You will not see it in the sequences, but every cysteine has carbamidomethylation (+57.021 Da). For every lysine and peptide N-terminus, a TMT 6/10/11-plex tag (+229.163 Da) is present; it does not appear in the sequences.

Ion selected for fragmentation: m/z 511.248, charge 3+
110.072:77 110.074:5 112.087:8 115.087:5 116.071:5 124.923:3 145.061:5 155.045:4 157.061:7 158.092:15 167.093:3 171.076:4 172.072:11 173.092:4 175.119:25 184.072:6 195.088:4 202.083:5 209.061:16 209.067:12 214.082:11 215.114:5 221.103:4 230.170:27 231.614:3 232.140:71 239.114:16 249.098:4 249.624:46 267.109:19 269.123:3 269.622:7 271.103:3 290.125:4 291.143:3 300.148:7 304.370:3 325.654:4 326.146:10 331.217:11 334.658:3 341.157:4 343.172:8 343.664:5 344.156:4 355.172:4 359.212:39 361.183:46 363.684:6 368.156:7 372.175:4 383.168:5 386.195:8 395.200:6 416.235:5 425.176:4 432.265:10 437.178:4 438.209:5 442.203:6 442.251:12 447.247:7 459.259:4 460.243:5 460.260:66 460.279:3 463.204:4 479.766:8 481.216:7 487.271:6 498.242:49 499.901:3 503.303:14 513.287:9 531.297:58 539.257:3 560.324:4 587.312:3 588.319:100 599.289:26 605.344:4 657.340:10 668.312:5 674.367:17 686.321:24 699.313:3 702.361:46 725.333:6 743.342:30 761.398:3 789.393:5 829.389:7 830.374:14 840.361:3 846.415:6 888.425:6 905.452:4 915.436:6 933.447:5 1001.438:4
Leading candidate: ETAGNSGSTHEGR
Match confidence: near certain
Other candidates: nothing close
Modifications: only the fixed ones
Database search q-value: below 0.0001
Protein match: Spermatogenesis-defective protein 39 homolog (VIPAS39, Q9H9C1)
Residues: 73-85
Species: Homo sapiens
Precursor neutral mass: 1530.722 Da
Interpreted peaks: b4 (588.319) | imm(H) (110.072) | y2 (232.140) | b2 (460.260) | b3 (531.297) | y4 (498.242) | y4++ (249.624) | b5 (702.361) | y3 (361.183) | b1 (359.212) | y7 (743.342) | intact tag (230.170) | y5 (599.289) | y1 (175.119) | y6 (686.321) | internal-HE (267.109) | a5 (674.367) | internal-TH (239.114) | y1-NH3 (158.092) | a3 (503.303) | y8 (830.374) | b2-H2O (442.251) | internal-GN (172.072) | a1 (331.217) | a2 (432.265) | internal-STH (326.146) | b3-H2O (513.287) | y3-H2O (343.172) | imm(R-NH3) (112.087) | b7-NH3 (829.389) | internal-THE (368.156) | y5++ (300.148) | y4-NH3 (481.216) | internal-NS-H2O (184.072) | b7 (846.415) | y7-H2O (725.333) | b8-H2O (915.436) | internal-NS (202.083) | internal-SG (145.061) | y6-H2O (668.312) | b6 (789.393) | b8 (933.447) | y2-NH3 (215.114) | internal-GSTH (383.168) | y6++ (343.664) | y3-NH3 (344.156) | a4 (560.324) | internal-HE-H2O (249.098) | internal-TA (173.092) | internal-THEG (425.176) | y10 (1001.438) | a8 (905.452) | internal-TH-H2O (221.103) | y7++ (372.175) | y6-H2O++ (334.658) | a6 (761.398) | y5-H2O++ (291.143)

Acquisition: The sample originates from Homo sapiens. Methanol/chloroform precipitation, urea lysis, LysC/trypsin digestion, C18 SepPak desalting, TMT labelling, pooling, high-pH reversed-phase fractionation (8 fractions); Q Exactive HF. Conditions of this sample: run type: fraction series; material: cells; fraction: 3. For digestion, trypsin was used. The instrument was Q Exactive HF, and the fragmentation method was HCD.